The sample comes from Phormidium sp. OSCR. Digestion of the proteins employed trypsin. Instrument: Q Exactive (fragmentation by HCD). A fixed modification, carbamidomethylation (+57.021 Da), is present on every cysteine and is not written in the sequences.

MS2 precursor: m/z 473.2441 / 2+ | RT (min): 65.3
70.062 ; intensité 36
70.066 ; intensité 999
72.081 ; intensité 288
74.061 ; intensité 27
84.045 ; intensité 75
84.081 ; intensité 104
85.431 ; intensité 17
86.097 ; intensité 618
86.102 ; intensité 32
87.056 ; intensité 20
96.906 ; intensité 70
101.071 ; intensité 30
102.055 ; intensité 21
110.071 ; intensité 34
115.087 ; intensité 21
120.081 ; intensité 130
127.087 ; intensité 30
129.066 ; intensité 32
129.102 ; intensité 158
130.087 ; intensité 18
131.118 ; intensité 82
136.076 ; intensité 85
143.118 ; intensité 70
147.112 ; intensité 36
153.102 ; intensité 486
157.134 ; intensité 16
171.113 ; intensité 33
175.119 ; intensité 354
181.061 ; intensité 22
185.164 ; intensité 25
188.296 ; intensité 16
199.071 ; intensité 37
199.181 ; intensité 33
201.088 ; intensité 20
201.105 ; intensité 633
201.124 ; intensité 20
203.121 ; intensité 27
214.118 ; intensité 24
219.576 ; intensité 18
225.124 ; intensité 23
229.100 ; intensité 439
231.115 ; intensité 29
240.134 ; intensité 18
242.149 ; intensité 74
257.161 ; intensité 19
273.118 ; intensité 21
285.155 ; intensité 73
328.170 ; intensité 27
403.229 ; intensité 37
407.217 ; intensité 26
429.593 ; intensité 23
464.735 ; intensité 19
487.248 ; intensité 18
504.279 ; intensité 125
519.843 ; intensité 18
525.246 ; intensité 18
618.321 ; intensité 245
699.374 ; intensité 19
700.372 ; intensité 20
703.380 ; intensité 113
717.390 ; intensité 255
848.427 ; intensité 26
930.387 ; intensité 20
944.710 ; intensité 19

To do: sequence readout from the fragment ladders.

Converting the precursor at m/z 473.2441 (2+) to neutral mass gives 944.474 Da.

The y series goes from the C-terminus, and its starting value is water plus a proton (19.018):
y1 175.119: +156.101 = R
y3 403.229: +228.110 = possibly D + L/I, or E + V, or M + P
y4 504.279: +101.050 = T
y5 618.321: +114.042 = N
y6 717.390: +99.069 = V
y7 848.427: +131.037 = M
Delta mass, final y ion to intact peptide (MH+): 97.05 = P

b series, N-terminal residue first, counted from a proton (1.007):
b2 229.100: +228.093 = possibly D + L/I, or E + V, or M + P, or N + N
b3 328.170: +99.070 = V

Partial sequence: PMVNT<gap 228.110>R.

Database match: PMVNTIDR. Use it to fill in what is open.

ID accounts for the 228.110 gap (calc. 228.111).
Whole peptide: calculated 944.475 Da, measured 944.474.

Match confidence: secure, 99%
Fragment matches: 175.119 y1+ | 403.229 y3+ | 504.279 y4+ | 618.321 y5+ | 717.390 y6+ | 848.427 y7+ | 229.100 b2+ | 328.170 b3+ | 273.118 y2-NH3+ | 487.248 y4-NH3+ | 699.374 y6-H2O+ | 525.246 b5-H2O+ | 201.105 a2+ | 464.735 p-NH3++ | 203.121 int(MV-CO) | 214.118 int(VN) | 231.115 int(MV) | 70.066 P immonium | 72.081 V immonium | 74.061 T immonium | 86.097 L/I immonium | 87.056 N immonium